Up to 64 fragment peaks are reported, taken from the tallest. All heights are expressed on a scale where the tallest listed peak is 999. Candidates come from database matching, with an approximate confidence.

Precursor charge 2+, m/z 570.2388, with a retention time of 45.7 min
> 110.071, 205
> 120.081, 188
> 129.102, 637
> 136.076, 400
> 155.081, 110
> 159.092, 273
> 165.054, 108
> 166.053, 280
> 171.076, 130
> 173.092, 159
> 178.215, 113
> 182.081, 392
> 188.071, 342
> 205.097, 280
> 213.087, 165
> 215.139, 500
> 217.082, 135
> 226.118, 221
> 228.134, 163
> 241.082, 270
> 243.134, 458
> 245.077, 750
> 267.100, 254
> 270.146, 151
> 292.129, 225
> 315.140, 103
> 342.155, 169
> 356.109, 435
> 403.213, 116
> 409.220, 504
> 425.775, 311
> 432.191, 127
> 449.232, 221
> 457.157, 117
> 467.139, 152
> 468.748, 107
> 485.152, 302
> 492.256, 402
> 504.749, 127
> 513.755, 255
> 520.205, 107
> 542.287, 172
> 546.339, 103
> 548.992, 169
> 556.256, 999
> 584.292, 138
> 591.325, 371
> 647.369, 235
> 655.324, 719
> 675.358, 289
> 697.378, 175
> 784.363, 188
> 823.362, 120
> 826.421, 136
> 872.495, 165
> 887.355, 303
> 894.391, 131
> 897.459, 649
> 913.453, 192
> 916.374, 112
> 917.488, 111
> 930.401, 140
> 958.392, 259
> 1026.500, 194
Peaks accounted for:
immonium Y: 136.076
y1: 182.081
a2: 213.087
b2: 241.082
b3: 356.109
internal VM[Oxidation]R: 403.213
y3: 409.220
a4: 457.157
b4-H2O: 467.139
b4: 485.152
y4-CH4SO: 492.256
y4: 556.256
y5-CH4SO: 591.325
y5: 655.324
y6: 784.363
b7-CH4SO: 823.362
b7: 887.355
b8-CH4SO: 894.391
a8: 930.401
b8: 958.392
Peptide call: [Gln->pyro-Glu]-QEDEVM[Oxidation]RAY (0.99)
Formula: C47H70N12O19S; Calculated mass: 1138.4601 Da; Mass error: +2.6 ppm; Matched intensity: 39%; Bonds covered: 7 of 8; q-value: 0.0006; Measured neutral mass: 1138.463 Da

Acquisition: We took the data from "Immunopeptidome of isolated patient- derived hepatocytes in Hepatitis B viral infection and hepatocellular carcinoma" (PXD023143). Sample from Homo sapiens. Sample conditions: extract: HLA-I bound peptides (immunoprecipitation). No protease digestion was performed before the peptides were measured. The spectra come from Orbitrap Fusion Lumos, and fragmentation was by HCD.